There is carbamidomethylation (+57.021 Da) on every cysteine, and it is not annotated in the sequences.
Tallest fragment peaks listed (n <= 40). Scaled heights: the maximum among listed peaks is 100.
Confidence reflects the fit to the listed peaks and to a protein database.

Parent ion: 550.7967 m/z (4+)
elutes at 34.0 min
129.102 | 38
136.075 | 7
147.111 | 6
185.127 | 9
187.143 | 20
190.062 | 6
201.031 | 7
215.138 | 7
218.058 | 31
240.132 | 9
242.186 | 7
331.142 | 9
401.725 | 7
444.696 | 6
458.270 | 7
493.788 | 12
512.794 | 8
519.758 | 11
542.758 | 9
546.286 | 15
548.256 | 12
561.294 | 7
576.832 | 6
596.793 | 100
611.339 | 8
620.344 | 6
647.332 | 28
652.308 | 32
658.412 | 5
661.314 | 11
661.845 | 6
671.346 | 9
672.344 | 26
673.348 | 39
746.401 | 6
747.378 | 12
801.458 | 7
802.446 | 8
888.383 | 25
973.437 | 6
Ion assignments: y1 = 147.111; y5 = 546.286; y6 = 647.332; y7 = 746.401; b10++ = 512.794; b12++ = 576.832; b13++ = 620.344; y1-H2O = 129.102; b3-NH3 = 240.132; b13-H2O++ = 611.339; immonium Y = 136.075
Top hit: KAGIAHLYGIAGSTNVTGDQVK (prob. 90%)
Calculated monoisotopic mass: 2199.1648 Da
Mass error: -3.2 ppm
Intensity explained: 23%
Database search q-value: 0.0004
Organism: Homo sapiens
Order taken from the database: K1-I10, A11-G12, T14-N15, G18-V21

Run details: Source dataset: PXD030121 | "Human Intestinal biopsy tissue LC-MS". In terms of species, the sample is from Homo sapiens. The digesting enzyme was trypsin. Measured on Orbitrap Exploris 480 (HCD).